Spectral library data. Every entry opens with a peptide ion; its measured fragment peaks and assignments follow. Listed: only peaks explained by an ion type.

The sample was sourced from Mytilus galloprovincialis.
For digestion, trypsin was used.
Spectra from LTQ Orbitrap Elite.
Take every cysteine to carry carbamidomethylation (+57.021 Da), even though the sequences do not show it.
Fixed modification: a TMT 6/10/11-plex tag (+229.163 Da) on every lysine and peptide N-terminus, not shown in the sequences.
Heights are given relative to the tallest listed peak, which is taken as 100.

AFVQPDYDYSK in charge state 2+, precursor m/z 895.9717
(230.170 100%) <whole tag>, (273.212 23%) <a1>, (301.208 46%) <b1>, (376.276 23%) <y1>, (448.275 45%) <b2>
(463.310 19%) <y2>, (547.345 31%) <b3>, (626.372 25%) <y3>, (675.405 42%) <b4>, (904.461 22%) <y5>
(1116.535 41%) <y7>
Probability: 99%

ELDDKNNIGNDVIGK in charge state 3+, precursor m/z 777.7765
(230.170 100%) <whole tag>, (331.217 8%) <a1>, (359.213 27%) <b1>, (376.276 25%) <y1>, (433.297 54%) <y2>
(546.381 35%) <y3>, (587.324 30%) <b3>, (645.449 32%) <y4>, (702.351 35%) <b4>, (786.420 16%) <b10^2+>
(874.515 10%) <y6>, (931.540 53%) <y7>, (1272.704 9%) <y10>
Probability: 99%

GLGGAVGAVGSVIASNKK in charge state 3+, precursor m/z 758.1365
(230.170 69%) <whole tag>, (287.192 18%) <b1>, (372.280 16%) <a2>, (376.276 16%) <y1>, (400.275 15%) <b2>
(514.319 15%) <b4>, (557.360 15%) <a5>, (585.355 67%) <b5>, (684.423 35%) <b6>, (733.533 9%) <y2>
(741.445 65%) <b7>, (784.488 14%) <a8>, (812.482 100%) <b8>, (847.574 18%) <y3>, (911.548 25%) <b9>
(934.608 55%) <y4>, (968.568 15%) <b10>, (1005.645 84%) <y5>, (1037.597 17%) <b11-H2O>, (1055.603 48%) <b11>
(1118.731 66%) <y6>, (1154.667 16%) <b12>, (1217.796 16%) <y7>, (1267.748 11%) <b13>, (1361.855 50%) <y9>
Probability: 99%